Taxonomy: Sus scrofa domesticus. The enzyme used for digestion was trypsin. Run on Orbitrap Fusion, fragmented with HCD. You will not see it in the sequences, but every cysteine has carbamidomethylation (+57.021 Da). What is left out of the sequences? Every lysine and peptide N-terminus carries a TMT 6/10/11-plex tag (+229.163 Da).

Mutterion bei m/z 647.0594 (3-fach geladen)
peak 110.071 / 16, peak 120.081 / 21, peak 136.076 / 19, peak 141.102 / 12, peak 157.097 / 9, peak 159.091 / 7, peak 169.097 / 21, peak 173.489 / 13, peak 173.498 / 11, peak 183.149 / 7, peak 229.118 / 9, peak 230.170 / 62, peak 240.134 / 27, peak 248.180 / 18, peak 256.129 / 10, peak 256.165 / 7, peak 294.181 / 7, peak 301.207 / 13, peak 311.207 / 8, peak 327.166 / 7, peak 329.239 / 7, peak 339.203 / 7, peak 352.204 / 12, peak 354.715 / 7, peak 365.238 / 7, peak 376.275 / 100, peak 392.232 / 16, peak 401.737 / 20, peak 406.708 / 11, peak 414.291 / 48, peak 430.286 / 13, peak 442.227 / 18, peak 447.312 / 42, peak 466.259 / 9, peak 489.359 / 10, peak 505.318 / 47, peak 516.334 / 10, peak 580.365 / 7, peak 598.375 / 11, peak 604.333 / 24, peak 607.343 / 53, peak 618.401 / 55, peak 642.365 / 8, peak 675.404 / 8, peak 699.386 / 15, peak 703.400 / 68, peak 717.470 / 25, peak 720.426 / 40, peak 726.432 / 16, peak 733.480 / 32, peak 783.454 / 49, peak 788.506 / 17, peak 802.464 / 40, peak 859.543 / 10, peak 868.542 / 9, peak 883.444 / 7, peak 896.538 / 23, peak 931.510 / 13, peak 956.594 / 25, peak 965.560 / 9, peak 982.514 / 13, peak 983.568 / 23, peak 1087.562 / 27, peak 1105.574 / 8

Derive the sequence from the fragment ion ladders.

The precursor ion at m/z 647.0594 carries charge 3+, so its neutral mass is 1938.156 Da.

y series, read from the C-terminus, beginning at water plus a proton (19.018):
y1 376.275: +357.257 = K(+229.16)
y2 505.318: +129.043 = E
y3 618.401: +113.083 = L/I
y4 717.470: +99.069 = V
y5 788.506: +71.036 = A
y6 859.543: +71.037 = A
y7 956.594: +97.051 = P
Interval from the last y ion to the full peptide (MH+): 982.57 = a gap that this step does not resolve

The b-ion series, read from the N-terminus, with a start of 1.007 (one proton):
b1 301.207: +300.200 = A with the terminal +229.16
b2 414.291: +113.084 = L/I
b4 598.375: +184.084 = a mass that would fit P + S
b5 726.432: +128.057 = Q
b6 783.454: +57.022 = G
b7 896.538: +113.084 = L/I
b8 983.568: +87.030 = S

So far the sequence reads AL[184.084]QGLSPAAVLEK, with masses in place of the unread parts. L stands for leucine or isoleucine, which have the same mass.

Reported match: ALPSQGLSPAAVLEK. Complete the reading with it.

The gap of 184.084 is PS, calculated 184.085.
The peptide's calculated mass is 1938.156 Da.

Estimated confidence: firm, 99%
What each peak is: tag ion at 230.170; internal PAA at 240.134; internal SPA at 256.129; b_1 at 301.207; internal SPAA at 327.166; internal PAAV at 339.203; y_1 at 376.275; b_2 at 414.291; y_2 at 505.318; b_4-H2O at 580.365; b_4 at 598.375; y_3 at 618.401; y_4 at 717.470; b_5 at 726.432; b_6 at 783.454; y_5 at 788.506; y_6 at 859.543; a_7 at 868.542; b_7 at 896.538; y_7 at 956.594; b_8-H2O at 965.560; b_8 at 983.568